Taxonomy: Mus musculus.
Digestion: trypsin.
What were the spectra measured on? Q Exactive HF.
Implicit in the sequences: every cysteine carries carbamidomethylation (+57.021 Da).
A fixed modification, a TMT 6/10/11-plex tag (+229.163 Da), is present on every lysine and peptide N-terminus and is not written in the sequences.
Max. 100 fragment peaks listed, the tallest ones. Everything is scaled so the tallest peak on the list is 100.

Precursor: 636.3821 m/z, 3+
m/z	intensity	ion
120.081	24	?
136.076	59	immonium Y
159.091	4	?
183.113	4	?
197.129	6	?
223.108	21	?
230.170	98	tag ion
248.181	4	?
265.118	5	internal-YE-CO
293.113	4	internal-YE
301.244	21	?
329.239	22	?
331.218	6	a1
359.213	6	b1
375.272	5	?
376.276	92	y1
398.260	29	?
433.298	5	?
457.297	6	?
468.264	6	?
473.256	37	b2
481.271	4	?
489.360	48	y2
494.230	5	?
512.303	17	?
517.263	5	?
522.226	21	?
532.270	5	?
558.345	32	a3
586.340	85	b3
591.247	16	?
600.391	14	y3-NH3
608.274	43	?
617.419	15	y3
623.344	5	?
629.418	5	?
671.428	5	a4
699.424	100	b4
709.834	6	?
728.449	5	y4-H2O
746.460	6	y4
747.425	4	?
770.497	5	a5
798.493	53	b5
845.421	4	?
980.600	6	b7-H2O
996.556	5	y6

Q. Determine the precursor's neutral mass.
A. Neutral mass = 3 × (m/z − 1.00728) = 1906.124 Da.

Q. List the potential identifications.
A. ENILVLSYEQLK
Match confidence: secure

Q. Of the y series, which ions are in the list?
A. y1, y2, y3, y4 and y6.

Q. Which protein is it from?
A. Sulfotransferase 2A8 (Sult2a8, Q8BGL3), residues 177 to 188.

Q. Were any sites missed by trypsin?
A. None.

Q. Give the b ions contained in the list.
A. b1, b2, b3, b4 and b5.